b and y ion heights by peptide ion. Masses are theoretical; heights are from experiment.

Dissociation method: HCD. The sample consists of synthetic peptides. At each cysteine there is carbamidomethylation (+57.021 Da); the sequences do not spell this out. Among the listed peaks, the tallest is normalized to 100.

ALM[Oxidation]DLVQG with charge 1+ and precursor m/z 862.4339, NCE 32
185.1284 = 9 b2; 204.0979 = 8 y2; 303.1663 = 6 y3; 332.1638 = 19 b3
447.1908 = 100 b4; 560.2748 = 47 b5; 659.3433 = 14 b6; 787.4019 = 1 b7

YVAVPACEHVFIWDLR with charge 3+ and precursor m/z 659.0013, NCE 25
263.1390 = 25 b2; 288.2030 = 15 y2; 334.1761 = 27 b3; 433.2445 = 5 b4
589.3093 = 2 y4; 687.8348 = 3 y10²⁺; 702.3933 = 1 y5; 723.3533 = 1 y11²⁺
771.8798 = 100 y12²⁺; 821.4139 = 11 y13²⁺; 849.4617 = 5 y6; 856.9325 = 50 y14²⁺
906.4667 = 3 y15²⁺; 948.5302 = 2 y7; 1085.5891 = 2 y8

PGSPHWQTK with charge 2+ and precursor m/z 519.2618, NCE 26
147.1128 = 60 y1; 155.0815 = 40 b2; 242.1135 = 80 b3; 248.1605 = 40 y2
398.7086 = 60 y6²⁺; 442.2247 = 40 y7²⁺; 476.2252 = 40 b5; 562.2984 = 60 y4
790.3631 = 40 b7; 796.4100 = 100 y6; 883.4421 = 40 y7; 940.4636 = 40 y8

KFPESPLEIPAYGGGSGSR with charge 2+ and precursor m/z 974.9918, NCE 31
175.1190 = 3 y1; 276.1707 = 5 b2; 454.7147 = 1 y10²⁺; 502.2660 = 2 b4
520.2474 = 1 y6; 577.2689 = 6 y7; 589.2980 = 4 b5; 680.8464 = 4 y14²⁺
724.3624 = 3 y15²⁺; 740.3322 = 4 y8; 811.3693 = 3 y9; 837.4101 = 25 y17²⁺
908.4221 = 100 y10; 910.9443 = 11 y18²⁺; 928.4775 = 4 b8; 1021.5061 = 23 y11
1041.5615 = 6 b9; 1150.5487 = 14 y12; 1263.6328 = 5 y13; 1360.6855 = 48 y14
1447.7175 = 19 y15; 1576.7601 = 5 y16; 1673.8130 = 24 y17; 1820.8813 = 2 y18

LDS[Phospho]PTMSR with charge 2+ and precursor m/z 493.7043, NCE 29
175.1190 = 12 y1; 229.1183 = 30 b2; 262.1510 = 15 y2; 296.1496 = 16 y5²⁺
393.1915 = 16 y3; 396.1166 = 22 b3; 494.2391 = 26 y4; 591.2919 = 100 y5
758.2903 = 15 y6; 873.3172 = 30 y7

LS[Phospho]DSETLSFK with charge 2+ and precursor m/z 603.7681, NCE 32
147.1128 = 39 y1; 281.0897 = 13 b2; 294.1812 = 44 y2; 381.2133 = 100 y3
494.2973 = 36 y4; 595.3450 = 77 y5; 724.3876 = 30 y6; 811.4196 = 77 y7
926.4465 = 44 y8; 1093.4449 = 24 y9